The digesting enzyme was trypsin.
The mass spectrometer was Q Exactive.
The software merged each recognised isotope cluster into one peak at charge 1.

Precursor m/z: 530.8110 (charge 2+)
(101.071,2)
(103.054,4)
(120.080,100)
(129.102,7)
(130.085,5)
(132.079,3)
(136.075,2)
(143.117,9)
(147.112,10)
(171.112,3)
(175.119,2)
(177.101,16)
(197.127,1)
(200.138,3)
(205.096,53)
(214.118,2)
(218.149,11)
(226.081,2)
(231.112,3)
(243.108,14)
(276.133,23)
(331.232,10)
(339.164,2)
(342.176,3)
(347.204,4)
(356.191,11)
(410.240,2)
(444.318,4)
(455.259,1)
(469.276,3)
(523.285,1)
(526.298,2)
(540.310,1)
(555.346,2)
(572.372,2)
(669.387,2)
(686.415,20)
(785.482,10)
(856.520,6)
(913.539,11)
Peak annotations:
- y1 +K, 147.112
- y2 +A, 218.149
- y3 +L, 331.232
- y4 +L, 444.318
- y5 +Q, 572.372
- y6 +N, 686.415
- y7 +V, 785.482
- y8 +A, 856.520
- y9 +G, 913.539
- b2 +FG, 205.096
- b3 +A, 276.133
- y1-H2O, 129.102
- y1-NH3, 130.085
- y2-H2O, 200.138
- y5-NH3, 555.346
- y6-NH3, 669.387
- a2, 177.101
- internal AV-CO, 143.117
- internal AV, 171.112
- internal VN, 214.118
- internal NQ, 243.108
- internal VNQ, 342.176
- internal NQL, 356.191
- internal VNQL, 455.259
- internal NQLL, 469.276
- immonium Q, 101.071
- immonium F, 120.080
Top hit: FGAVNQLLAK, 99%
Modified residues: none
Calculated mass: 1059.6077 Da
Precursor error: -0.2 ppm
Intensity explained: 92%
Bond coverage: 9 of 9
Precursor neutral mass: 1059.607 Da
Order not fixed by the main ion series: none